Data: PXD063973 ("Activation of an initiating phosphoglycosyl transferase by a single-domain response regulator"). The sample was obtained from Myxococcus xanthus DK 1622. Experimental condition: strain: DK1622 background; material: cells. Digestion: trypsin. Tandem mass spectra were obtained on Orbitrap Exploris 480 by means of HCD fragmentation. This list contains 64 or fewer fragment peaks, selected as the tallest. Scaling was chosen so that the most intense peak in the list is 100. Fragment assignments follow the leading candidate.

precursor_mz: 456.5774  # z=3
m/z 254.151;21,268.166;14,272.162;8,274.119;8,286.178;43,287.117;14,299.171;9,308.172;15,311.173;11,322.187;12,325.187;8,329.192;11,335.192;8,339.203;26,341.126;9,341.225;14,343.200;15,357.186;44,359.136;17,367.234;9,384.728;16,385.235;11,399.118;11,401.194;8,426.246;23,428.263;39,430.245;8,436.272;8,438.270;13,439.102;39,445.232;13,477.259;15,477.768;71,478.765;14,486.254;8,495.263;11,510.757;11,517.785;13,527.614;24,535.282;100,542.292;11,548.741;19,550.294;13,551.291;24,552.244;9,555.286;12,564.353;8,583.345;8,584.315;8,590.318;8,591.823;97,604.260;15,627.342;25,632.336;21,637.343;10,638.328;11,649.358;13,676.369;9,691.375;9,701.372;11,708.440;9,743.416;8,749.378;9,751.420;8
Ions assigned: y9^2 at 535.28 | y10^2 at 591.82 | y8^2 at 477.77 | y11^2 at 627.34 | y4 at 426.25 | y7^2 at 384.73 | y3 at 329.19 | b3 at 299.17 | y7-NH3 at 751.42 | y6^2 at 335.19
Putative peptide: NAIDWVSRPPGR (0.99)
Modifications: none | Elemental formula: C60H94N20O17 | Mass error: -0.2 ppm | Matched intensity: 32% | Precursor neutral mass: 1366.710 Da | Order taken from the database: S7-R8, P10-R12